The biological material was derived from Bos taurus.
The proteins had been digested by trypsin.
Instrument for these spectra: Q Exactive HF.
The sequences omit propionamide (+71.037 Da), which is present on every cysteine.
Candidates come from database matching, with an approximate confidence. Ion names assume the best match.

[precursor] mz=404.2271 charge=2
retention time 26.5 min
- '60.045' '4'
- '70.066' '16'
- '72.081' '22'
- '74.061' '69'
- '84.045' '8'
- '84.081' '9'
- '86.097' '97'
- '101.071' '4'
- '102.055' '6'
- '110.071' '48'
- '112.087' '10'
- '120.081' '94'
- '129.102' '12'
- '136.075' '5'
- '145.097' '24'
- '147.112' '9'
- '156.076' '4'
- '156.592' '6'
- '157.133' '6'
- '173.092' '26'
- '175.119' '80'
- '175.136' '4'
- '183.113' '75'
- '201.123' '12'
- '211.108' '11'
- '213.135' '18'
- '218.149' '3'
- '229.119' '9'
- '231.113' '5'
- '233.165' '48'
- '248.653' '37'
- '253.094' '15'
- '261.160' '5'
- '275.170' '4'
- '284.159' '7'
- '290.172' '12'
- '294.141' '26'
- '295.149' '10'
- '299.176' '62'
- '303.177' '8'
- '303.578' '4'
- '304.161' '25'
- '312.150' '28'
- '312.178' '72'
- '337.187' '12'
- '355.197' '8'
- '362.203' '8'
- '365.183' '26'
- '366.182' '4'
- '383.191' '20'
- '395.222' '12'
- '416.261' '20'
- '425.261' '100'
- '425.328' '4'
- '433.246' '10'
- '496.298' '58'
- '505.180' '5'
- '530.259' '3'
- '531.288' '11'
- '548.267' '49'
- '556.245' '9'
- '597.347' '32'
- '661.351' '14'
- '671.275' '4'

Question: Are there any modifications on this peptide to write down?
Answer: Yes - cyclisation to pyroglutamate on the N-terminus.

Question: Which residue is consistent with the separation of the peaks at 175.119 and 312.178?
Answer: Gap: 137.059 | Match: histidine (H) | Residue mass: 137.059

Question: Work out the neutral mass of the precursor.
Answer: By the relation M = (m/z − 1.00728) × 2, M is 806.440 Da.

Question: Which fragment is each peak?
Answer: 175.119 [y1] | 312.178 [y2] | 425.261 [y3] | 496.298 [y4] | 248.653 [y4 2+] | 597.347 [y5] | 299.176 [y5 2+] | 211.108 [b2] | 383.191 [b4] | 295.149 [y2-NH3] | 290.172 [y5-H2O 2+] | 294.141 [b3-H2O] | 365.183 [b4-H2O] | 84.045 [a1] | 183.113 [a2] | 284.159 [a3] | 355.197 [a4] | 395.222 [precursor-H2O 2+] | 145.097 [int TA-CO] | 173.092 [int TA] | 201.123 [int VT] | 72.081 [imm V] | 74.061 [imm T] | 86.097 [imm L/I] | 101.071 [imm Q] | 110.071 [imm H] | 112.087 [imm R-NH3]

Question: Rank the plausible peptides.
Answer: {"(-17.03)-QVTALHR": "almost certain"}